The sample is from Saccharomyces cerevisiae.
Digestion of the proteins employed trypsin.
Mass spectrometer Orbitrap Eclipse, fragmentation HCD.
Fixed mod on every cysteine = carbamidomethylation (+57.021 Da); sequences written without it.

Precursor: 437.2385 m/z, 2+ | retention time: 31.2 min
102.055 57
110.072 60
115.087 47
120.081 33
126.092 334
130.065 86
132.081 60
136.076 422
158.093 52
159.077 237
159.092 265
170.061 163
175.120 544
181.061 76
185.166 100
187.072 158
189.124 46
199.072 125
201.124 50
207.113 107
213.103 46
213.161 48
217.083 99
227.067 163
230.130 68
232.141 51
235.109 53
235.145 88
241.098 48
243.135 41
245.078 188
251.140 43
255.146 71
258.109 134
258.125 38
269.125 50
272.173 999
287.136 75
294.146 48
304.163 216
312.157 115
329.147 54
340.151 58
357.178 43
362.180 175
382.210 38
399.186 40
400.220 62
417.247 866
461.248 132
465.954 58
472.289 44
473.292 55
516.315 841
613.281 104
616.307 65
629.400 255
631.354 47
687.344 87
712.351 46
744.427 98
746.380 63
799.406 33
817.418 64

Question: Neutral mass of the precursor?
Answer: Neutral mass: 872.462 Da; formula: (m/z − 1.00728) × 2.

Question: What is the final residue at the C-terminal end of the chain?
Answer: That is arginine (R).

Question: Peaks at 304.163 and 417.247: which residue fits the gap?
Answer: With a residue mass of 113.084, leucine or isoleucine (L/I) matches the gap of 113.084.

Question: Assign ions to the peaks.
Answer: y1 (175.120); y2 (304.163); y3 (417.247); y4 (516.315); y5 (629.400); y6 (744.427); b2 (245.078); y1-NH3 (158.093); y2-NH3 (287.136); y3-NH3 (400.220); b2-H2O (227.067); b3-H2O (340.151); a1 (102.055); a2 (217.083)

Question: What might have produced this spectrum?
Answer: EDIVLER
Reliability: 99%

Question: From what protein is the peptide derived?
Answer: 5-oxoprolinase (OXP1, P28273), residues 576 to 582.

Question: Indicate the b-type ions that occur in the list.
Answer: b2.